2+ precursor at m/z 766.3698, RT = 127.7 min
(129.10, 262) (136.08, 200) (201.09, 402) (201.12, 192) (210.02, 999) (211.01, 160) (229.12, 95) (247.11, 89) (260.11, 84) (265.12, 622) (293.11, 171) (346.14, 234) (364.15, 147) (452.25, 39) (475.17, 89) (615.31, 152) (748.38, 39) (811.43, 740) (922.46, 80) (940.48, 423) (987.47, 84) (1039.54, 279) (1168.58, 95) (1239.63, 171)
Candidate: EYAEVEPVYAAYK (firm, 99%)
Mods: none
Formula: C72H102N14O23
Precursor error: +0.5 ppm
Intensity explained: 75%
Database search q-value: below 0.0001
From protein: Peptide chain release factor 1 (prfA, Q88PW5)
Position in protein: 41-53
Species: Pseudomonas putida
Observed mass: 1530.725 Da
Residues whose order the peaks leave open: E1-Y2, P7-V8, A10-K13
Assigned peaks:
* 811.43 = y7
* 265.12 = a2
* 940.48 = y8
* 201.09 = int. AE
* 1039.54 = y9
* 129.10 = y1-H2O
* 346.14 = b3-H2O
* 136.08 = imm. Y
* 201.12 = int. EV-CO
* 293.11 = b2
* 1239.63 = y11
* 615.31 = y5
* 364.15 = b3
* 1168.58 = y10
* 229.12 = int. EV
* 475.17 = b4-H2O
* 922.46 = y8-H2O
* 452.25 = y4

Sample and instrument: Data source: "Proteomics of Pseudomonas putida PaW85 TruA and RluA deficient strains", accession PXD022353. In terms of species, the sample is from Pseudomonas putida KT2440. The sample: strain: PaW85 (KT2440 isogenic); material: whole cells; genotype: truA deletion; medium: M9 glucose + casamino acids; time: mid-log phase. For digestion, trypsin was used. Acquired on LTQ Orbitrap XL.